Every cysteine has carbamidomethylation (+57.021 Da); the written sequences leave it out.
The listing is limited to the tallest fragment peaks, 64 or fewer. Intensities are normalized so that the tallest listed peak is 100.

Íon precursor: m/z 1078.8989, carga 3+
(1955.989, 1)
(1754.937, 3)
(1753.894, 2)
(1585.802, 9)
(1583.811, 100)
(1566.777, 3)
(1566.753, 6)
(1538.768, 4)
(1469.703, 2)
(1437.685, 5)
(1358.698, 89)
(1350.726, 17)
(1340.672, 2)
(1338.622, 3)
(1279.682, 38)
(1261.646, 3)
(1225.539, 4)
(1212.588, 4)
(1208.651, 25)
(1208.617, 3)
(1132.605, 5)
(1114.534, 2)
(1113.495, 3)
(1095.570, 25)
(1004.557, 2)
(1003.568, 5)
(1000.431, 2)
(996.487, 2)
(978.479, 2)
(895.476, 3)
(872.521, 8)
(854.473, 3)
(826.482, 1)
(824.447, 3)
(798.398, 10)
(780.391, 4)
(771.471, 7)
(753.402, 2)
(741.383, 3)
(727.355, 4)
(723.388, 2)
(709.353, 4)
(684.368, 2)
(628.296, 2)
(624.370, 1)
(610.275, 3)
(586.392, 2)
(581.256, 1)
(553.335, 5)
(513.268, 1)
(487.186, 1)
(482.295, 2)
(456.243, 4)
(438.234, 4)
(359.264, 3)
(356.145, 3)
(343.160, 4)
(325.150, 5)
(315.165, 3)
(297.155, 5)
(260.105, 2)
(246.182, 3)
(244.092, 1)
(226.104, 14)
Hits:
* EGGVLGDVAPTVLAAMGLPQPEEMTGQNLLVK | 0.99
Modified residues: none
Chemical formula: C141H236N36O46S2
Theoretical neutral mass: 3233.6676 Da
Matched intensity: 83%
Bonds covered: 24 of 31
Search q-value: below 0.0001
Organism: Sordaria macrospora
Measured neutral mass: 3233.675 Da
What each peak is:
246.182,y2
359.264,y3
586.392,y5
771.471,y7
872.521,y8
1003.568,y9
1132.605,y10
1261.646,y11
1358.698,y12
1583.811,y14
1753.894,y16
1955.989,y18
244.092,b3
343.160,b4
456.243,b5
513.268,b6
628.296,b7
727.355,b8
798.398,b9
996.487,b11
1095.570,b12
1208.651,b13
1279.682,b14
1350.726,b15
1538.768,b17
1340.672,y12-H2O
1566.777,y14-NH3
325.150,b4-H2O
438.234,b5-H2O
610.275,b7-H2O
709.353,b8-H2O
780.391,b9-H2O
978.479,b11-H2O
315.165,a4
260.105,internal AMG
356.145,internal PEE
482.295,internal PTVLA
487.186,internal PEEM
553.335,internal PTVLAA
581.256,internal PQPEE

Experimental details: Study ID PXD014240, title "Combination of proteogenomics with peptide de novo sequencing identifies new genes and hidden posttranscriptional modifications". Origin (species): Sordaria macrospora. Sample details: strain: R19027 (wild type); genotype: wild type; genome: PRJNA391581; material: mycelium; time: 7 days; medium: BMM liquid medium; method: trypsin digestion, pH 8. Digested with trypsin.